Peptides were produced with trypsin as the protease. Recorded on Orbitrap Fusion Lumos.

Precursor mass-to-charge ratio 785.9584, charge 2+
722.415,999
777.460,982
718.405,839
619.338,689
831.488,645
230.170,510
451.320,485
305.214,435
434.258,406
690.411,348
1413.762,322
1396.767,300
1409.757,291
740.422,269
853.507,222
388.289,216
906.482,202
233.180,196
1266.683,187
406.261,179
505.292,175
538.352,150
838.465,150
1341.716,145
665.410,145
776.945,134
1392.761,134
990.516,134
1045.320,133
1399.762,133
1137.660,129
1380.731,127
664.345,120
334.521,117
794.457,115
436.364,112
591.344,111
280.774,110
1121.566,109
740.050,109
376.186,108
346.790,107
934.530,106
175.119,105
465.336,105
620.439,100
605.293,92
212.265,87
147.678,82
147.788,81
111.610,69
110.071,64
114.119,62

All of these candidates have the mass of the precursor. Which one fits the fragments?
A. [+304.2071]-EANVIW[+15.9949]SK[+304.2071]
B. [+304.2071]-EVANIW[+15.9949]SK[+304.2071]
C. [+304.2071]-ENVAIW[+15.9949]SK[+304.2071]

[+304.2071]-EANVIW[+15.9949]SK[+304.2071], labeled A.

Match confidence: 90%
Peak labels: whole tag (305.214), a1 (406.261), b1 (434.258), y1 (451.320), b2 (505.292), y2 (538.352), a3 (591.344), b3 (619.338), a4 (690.411), b4 (718.405), y3-H2O (722.415), y3 (740.422), precursor-H2O++ (776.945), b5 (831.488), y4 (853.507), y7 (1137.660)